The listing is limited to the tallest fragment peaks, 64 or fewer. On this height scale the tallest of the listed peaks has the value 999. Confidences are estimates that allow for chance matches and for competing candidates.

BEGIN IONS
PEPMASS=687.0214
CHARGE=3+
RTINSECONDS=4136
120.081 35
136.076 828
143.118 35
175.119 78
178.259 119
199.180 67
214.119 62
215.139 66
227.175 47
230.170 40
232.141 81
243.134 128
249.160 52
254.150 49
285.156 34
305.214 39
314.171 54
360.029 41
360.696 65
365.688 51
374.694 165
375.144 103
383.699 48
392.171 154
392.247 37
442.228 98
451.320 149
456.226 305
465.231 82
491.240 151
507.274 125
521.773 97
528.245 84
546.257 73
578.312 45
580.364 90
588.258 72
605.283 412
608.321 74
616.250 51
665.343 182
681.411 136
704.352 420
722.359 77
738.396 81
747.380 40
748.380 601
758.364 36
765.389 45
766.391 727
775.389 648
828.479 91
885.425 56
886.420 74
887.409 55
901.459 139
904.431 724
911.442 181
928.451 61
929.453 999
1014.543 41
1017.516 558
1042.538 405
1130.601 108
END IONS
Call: [TMTpro]-SDTGTYIIEAVNVC[Carbamidomethyl]GR (firm, 99%)
Modified residues: a TMTpro tag on the N-terminus and carbamidomethylation on C14 | Precursor error: +2.3 ppm | Intensity explained: 79% | Cleavages seen: 15 of 15 | Order not shown by the fragments: none
Ions assigned:
ion	m/z
imm Y	136.076
y1	175.119
internal II-CO	199.180
internal VN	214.119
internal IE-CO	215.139
internal II	227.175
y2	232.141
internal IE	243.134
internal AVN	285.156
tag ion	305.214
internal IEA	314.171
y3-NH3	375.144
y3	392.171
b1	392.247
y4	491.240
b2	507.274
y5-NH3	588.258
y5	605.283
b3	608.321
b4	665.343
y6	704.352
a5	738.396
b5-H2O	748.380
y7-NH3	758.364
b5	766.391
y7	775.389
y8-H2O	886.420
y8-NH3	887.409
a6	901.459
y8	904.431
b6-H2O	911.442
b6	929.453
a7	1014.543
y9	1017.516
b7	1042.538
y10	1130.601

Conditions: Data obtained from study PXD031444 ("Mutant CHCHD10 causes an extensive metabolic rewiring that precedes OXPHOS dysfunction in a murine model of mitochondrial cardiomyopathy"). Organism of origin: Mus musculus. enzyme=trypsin. MS2 spectra: HCD, acquired on Orbitrap Fusion Lumos.